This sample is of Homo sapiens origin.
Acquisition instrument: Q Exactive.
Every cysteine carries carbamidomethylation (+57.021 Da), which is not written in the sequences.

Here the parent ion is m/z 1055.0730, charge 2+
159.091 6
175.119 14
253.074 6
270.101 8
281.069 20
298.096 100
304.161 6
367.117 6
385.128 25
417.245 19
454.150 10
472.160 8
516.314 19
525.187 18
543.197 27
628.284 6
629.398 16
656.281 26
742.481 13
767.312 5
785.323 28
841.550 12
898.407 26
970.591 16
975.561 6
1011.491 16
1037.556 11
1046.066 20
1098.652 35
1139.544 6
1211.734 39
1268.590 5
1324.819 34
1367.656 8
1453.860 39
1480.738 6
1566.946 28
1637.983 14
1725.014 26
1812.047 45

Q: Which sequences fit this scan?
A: CHSSALELLQEVIIVLER
P(correct): 99%

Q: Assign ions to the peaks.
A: 298.096 [b2]; 1812.047 [y16]; 1211.734 [y10]; 1453.860 [y12]; 1098.652 [y9]; 1324.819 [y11]; 1566.946 [y13]; 785.323 [b7]; 543.197 [b5]; 656.281 [b6]; 898.407 [b8]; 1725.014 [y15]; 385.128 [b3]; 1046.066 [precursor-H2O++]; 516.314 [y4]; 417.245 [y3]; 525.187 [b5-H2O]; 629.398 [y5]; 970.591 [y8]; 1011.491 [b9]; 175.119 [y1]; 1637.983 [y14]; 742.481 [y6]; 841.550 [y7]; 454.150 [b4-H2O]; 270.101 [a2]; 472.160 [b4]; 1367.656 [b12]; 1139.544 [b10]; 304.161 [y2]; 628.284 [a6]; 367.117 [b3-H2O]; 1480.738 [b13]; 1268.590 [b11]; 767.312 [b7-H2O]